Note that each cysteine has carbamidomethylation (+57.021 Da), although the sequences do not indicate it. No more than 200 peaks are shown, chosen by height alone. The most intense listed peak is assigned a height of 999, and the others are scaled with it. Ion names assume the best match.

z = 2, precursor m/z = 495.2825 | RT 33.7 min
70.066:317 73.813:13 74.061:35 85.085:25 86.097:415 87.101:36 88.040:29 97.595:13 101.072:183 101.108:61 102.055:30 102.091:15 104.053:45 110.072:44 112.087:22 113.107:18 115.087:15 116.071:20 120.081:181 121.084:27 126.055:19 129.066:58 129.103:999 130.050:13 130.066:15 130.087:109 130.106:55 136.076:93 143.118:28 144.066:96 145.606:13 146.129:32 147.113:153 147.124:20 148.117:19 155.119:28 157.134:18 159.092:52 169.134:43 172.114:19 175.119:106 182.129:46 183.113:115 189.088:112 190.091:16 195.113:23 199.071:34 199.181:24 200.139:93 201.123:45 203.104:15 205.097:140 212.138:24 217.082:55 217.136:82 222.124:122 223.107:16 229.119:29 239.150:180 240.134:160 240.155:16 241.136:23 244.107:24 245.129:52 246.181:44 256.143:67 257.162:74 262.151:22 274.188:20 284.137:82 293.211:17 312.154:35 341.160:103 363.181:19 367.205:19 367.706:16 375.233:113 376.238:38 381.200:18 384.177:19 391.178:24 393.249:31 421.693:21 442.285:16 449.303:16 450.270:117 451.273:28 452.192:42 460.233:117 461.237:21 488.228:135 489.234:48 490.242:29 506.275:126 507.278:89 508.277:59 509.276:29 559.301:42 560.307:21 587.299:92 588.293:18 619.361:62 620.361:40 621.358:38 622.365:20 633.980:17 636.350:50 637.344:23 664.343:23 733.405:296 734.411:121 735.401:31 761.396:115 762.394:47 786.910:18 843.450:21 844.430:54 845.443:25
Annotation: y1-H2O at 129.103, imm(P) at 70.066, y6 at 733.405, imm(Q) at 101.072, imm(F) at 120.081, b2-H2O at 239.150, b2-NH3 at 240.134, y1 at 147.113, PWGF internal at 488.228, y6 13C at 734.411, y4 at 450.270, y1-NH3 at 130.087, PWG internal at 341.160, PWGFV internal at 587.299, b2 at 257.162, a1 at 101.108, y7-NH3 at 844.430, imm(W) at 159.092, y5 at 636.350, PWGF internal 13C at 489.234, y2 at 246.181, y3 at 393.249, WGFV internal at 490.242, y4 13C at 451.273, imm(F) 13C at 121.084, WGF internal at 391.178, b2-NH3 13C at 241.136, b7 at 843.450, y1 13C at 148.117, y6(2+) at 367.205, y6(2+) 13C at 367.706, b2-H2O 13C at 240.155
Peptide: KQPWGFVK [very high, 99%]
Chemical formula: C49H72N12O10
Theoretical neutral mass: 988.5494 Da
Mass error: +1.0 ppm
Matched intensity: 48%
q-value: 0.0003
Protein: Protein Aster-B (Gramd1b, Q80TI0)
Residues: 506-513
Taxon: Mus musculus

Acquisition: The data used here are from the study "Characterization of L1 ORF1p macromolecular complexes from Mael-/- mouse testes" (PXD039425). The sample was obtained from Mus musculus. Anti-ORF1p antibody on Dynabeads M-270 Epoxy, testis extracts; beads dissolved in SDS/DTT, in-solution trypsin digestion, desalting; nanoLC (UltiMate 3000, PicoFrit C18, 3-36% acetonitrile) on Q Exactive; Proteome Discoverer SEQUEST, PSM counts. The protein sample was treated with trypsin for digestion. Instrument: Q Exactive (fragmentation by HCD).